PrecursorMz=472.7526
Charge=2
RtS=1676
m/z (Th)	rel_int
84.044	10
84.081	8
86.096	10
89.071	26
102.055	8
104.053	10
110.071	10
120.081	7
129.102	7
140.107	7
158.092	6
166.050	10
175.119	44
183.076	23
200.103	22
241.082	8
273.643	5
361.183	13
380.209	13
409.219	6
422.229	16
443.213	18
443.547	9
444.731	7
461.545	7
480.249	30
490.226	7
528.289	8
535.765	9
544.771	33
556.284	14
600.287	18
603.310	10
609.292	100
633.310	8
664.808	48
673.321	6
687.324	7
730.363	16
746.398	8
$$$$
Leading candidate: TPC(cam)K(prop)GGIR
How sure: more likely than not
Neutral mass: 943.491 Da
Assigned peaks:
175.119: y1
600.287: b5
422.229: y7²⁺
86.096: imm. L/I
746.398: y6
158.092: y1-NH3

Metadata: Organisms in this study: Escherichia coli and Homo sapiens. Sample conditions: strain: A549; material: cells; treatment: 4% formaldehyde fixation; dose: 1 mM labeling reagent; time: 30 min labeling; medium: Ham's F-12K with 10% FBS. Digestion: trypsin. Instrument used: Orbitrap Eclipse. Fragmentation used: HCD.